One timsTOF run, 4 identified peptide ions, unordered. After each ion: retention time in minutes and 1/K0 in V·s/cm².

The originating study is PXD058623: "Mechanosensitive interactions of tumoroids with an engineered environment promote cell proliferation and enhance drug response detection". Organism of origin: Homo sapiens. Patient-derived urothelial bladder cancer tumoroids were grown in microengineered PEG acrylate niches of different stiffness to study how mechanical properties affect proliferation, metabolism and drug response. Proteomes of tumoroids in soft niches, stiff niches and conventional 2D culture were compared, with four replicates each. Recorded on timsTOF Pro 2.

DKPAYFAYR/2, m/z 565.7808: 16.8 min, 1/K0 0.858
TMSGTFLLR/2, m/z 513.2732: 29.0 min, 1/K0 0.815
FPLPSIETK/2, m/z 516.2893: 30.0 min, 1/K0 0.804
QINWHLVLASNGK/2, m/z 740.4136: 29.4 min, 1/K0 0.989